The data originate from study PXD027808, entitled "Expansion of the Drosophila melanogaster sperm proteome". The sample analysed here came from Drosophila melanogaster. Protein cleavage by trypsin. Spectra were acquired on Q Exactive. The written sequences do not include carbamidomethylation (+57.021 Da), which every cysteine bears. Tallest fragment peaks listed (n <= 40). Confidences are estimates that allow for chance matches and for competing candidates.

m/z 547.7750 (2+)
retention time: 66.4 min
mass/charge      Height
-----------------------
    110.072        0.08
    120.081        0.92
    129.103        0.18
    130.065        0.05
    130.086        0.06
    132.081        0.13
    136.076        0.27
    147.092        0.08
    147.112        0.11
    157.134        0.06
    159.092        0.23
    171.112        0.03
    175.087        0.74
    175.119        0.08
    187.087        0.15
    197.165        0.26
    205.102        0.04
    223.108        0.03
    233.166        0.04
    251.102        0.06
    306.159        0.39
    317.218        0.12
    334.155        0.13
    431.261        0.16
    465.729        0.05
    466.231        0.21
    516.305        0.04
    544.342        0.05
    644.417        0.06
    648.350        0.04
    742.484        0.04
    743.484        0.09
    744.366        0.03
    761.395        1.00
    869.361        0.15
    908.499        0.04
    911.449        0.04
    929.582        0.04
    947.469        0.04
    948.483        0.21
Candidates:
#1 FWGCINGLK, very strong
Modified residues: only the fixed ones | Chemical formula: C51H75N13O12S | Monoisotopic mass: 1093.5379 Da | Error: -2.2 ppm | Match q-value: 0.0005 | Protein's organism: Drosophila melanogaster | Neutral mass: 1093.535 Da | Order not fixed by the main ion series: G3-C4, G7-L8
Marked peaks:
* 147.112 = y1
* 317.218 = y3
* 431.261 = y4
* 544.342 = y5
* 761.395 = y7
* 947.469 = y8
* 334.155 = b2
* 129.103 = y1-H2O
* 130.086 = y1-NH3
* 744.366 = y7-NH3
* 465.729 = y8-NH3^2
* 306.159 = a2
* 171.112 = int. GL
* 120.081 = imm F
* 159.092 = imm W